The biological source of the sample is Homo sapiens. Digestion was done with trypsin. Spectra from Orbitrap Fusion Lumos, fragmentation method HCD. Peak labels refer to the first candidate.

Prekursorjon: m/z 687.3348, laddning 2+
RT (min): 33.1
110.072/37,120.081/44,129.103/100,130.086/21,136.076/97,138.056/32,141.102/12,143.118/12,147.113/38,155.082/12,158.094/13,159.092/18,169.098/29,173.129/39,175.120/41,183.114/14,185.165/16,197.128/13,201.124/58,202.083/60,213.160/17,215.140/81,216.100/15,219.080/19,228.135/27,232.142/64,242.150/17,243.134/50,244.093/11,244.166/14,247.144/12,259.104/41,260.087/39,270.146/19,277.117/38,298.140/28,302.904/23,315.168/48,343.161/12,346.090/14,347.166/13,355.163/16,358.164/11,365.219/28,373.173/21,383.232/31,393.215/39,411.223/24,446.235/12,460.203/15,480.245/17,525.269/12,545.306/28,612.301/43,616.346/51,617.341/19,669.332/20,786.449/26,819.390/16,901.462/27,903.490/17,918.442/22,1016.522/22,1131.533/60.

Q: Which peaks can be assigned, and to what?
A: 158.094 y1-NH3, 175.120 y1, 215.140 a2, 232.142 y2, 242.150 internal VAA, 243.134 b2, 346.090 internal DDD, 347.166 y3, 358.164 b3, 446.235 y4, 545.306 y5, 616.346 y6, 786.449 y8, 901.462 y9, 1131.533 y11

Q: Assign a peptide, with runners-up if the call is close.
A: LEDDDVAAVVDGR, 99%